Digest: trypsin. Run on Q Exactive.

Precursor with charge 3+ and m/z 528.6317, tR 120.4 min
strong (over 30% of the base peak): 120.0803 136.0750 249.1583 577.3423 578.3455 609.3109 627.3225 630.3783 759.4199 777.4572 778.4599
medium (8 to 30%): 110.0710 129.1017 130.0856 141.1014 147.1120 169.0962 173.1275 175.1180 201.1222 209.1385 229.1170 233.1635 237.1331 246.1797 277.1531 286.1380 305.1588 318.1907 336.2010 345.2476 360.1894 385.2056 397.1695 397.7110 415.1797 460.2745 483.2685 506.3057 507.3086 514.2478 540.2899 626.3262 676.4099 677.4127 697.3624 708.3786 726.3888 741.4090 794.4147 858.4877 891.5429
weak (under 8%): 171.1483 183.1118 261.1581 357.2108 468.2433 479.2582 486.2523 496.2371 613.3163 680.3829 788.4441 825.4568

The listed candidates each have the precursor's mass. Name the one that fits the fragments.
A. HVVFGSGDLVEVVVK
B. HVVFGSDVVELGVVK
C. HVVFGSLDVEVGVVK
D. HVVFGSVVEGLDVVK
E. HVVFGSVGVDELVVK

D (HVVFGSVVEGLDVVK). The b and y ion matches total 9 for A, 9 for B, 10 for C, 15 for D and 11 for E.

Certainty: firm
Peak identities:
627.3225 → b6
630.3783 → y6
120.0803 → F immonium
759.4199 → y7
609.3109 → b6-18
237.1331 → b2
708.3786 → b7-18
726.3888 → b7
858.4877 → y8
147.1120 → y1
209.1385 → a2
110.0710 → H immonium
336.2010 → b3
129.1017 → y1-18
246.1797 → y2
286.1380 → int. VEG
173.1275 → y3^2+
318.1907 → b3-18
540.2899 → b5
741.4090 → y7-18
385.2056 → int. VVEG
130.0856 → y1-17
305.1588 → b6-18^2+
460.2745 → y4
483.2685 → b4
345.2476 → y3
415.1797 → int. EGLD
825.4568 → b8
Probably mixed in: YLTVAAIFR, 2+, precursor 527.31. Ions: y1 175.1180, b2 277.1531, y4 506.3057, y5 577.3423, y6 676.4099, y7 777.4572